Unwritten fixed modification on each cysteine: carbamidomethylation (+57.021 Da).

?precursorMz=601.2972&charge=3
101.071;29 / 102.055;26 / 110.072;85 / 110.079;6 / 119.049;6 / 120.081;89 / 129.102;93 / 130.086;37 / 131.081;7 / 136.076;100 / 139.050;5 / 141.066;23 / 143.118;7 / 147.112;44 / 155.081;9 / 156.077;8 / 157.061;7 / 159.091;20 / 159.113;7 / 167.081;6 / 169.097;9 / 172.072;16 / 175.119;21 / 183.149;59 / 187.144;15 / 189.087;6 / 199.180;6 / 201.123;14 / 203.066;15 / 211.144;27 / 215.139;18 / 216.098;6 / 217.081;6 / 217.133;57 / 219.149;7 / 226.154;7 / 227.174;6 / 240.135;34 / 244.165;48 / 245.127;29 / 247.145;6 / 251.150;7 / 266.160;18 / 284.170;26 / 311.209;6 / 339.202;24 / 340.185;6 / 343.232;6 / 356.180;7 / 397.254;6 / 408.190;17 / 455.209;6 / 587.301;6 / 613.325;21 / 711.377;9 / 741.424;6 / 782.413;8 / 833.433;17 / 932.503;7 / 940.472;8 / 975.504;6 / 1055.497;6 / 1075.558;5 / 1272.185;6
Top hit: PFYPLEDGTAGEQLHK
Match confidence: 99%
Mods: none
Elemental formula: C82H120N20O26
Theoretical neutral mass: 1800.8683 Da
Precursor error: +0.8 ppm
Precursor neutral mass: 1800.870 Da
Order not fixed by the main ion series: P1-F2, P4-E6, G8-T9, G11-Q13
Fragment ions: 147.112 (y1), 284.170 (y2), 397.254 (y3), 711.377 (y6), 782.413 (y7), 940.472 (y9), 1055.497 (y10), 245.127 (b2), 408.190 (b3), 129.102 (y1-H2O), 130.086 (y1-NH3), 266.160 (y2-H2O), 217.133 (a2), 183.149 (int PL-CO), 211.144 (int PL), 251.150 (int LH), 340.185 (int PLE), 455.209 (int PLED), 101.071 (imm Q), 102.055 (imm E), 110.072 (imm H), 120.081 (imm F), 136.076 (imm Y)

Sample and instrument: The digest was prepared with trypsin. MS2 spectra: HCD, acquired on Q Exactive.